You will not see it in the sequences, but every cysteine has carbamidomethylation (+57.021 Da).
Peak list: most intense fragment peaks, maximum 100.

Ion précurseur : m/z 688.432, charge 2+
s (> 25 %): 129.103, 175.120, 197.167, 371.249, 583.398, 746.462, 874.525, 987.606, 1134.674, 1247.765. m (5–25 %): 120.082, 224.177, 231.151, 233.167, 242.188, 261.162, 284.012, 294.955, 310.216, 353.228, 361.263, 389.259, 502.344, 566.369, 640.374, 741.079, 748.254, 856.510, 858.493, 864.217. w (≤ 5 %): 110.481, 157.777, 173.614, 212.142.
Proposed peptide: KLFIQYPVLVR
Certainty: near certain
Chemical formula: C68H110N16O14
Intensity explained: 69%
Bonds covered: 7 of 10
Taxon: Homo sapiens
Precursor neutral mass: 1374.849 Da
Residues the ladder does not order: P7-V10
Interpreted peaks: immonium F (120.082), y1 (175.120), b2-H2O (224.177), int(LF-CO) (233.167), b2 (242.188), int(LF) (261.162), int(PVL) (310.216), a3 (361.263), b3-H2O (371.249), b3 (389.259), b4 (502.344), y5-NH3 (566.369), y5 (583.398), y6 (746.462), y7 (874.525), y8 (987.606), y9 (1134.674), y10 (1247.765)

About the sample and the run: The sample was taken from Homo sapiens. Peptides were produced with trypsin as the protease. Fragmentation was done with HCD.